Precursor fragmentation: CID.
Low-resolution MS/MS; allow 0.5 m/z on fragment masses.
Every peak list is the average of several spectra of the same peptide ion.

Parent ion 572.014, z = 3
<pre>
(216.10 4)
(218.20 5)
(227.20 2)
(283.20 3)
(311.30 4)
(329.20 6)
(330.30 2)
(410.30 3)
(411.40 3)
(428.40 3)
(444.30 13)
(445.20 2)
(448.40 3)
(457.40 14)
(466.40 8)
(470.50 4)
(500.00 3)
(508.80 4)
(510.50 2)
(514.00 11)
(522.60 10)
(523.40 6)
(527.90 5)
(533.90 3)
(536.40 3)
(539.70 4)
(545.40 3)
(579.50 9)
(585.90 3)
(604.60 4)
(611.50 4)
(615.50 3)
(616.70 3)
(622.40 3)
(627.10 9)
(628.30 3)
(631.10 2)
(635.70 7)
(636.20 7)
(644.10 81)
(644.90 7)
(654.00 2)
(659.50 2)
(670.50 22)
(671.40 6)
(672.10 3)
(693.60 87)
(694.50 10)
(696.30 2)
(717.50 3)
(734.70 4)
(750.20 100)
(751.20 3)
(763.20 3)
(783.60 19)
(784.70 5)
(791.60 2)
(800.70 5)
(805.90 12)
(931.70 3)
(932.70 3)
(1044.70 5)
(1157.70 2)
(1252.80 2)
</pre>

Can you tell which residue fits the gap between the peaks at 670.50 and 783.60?
The residue mass of leucine or isoleucine (L/I) is 113.08, which matches the gap of 113.10.

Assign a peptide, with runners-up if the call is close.
NTLVFLSRLLIPEAK
Probability correct: 99%

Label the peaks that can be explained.
y13++ 750.20
y12++ 693.60
y11++ 644.10
y6+ 670.50
y7+ 783.60
b8-H2O++ 457.40
y4+ 444.30
y9++ or b9-H2O++ 514.00
b9++ 522.60
b10++ 579.50
b11-H2O++ 627.10
b8++ 466.40
y2+ 218.20
b9+ 1044.70
y14++ 800.70
b2+ 216.10
y8++ 470.50
b3-H2O+ 311.30
b8+ 931.70
b4+ 428.40
b4-H2O+ 410.30
b11-H2O+ 1252.80
y4+ M+1 445.20
b10+ 1157.70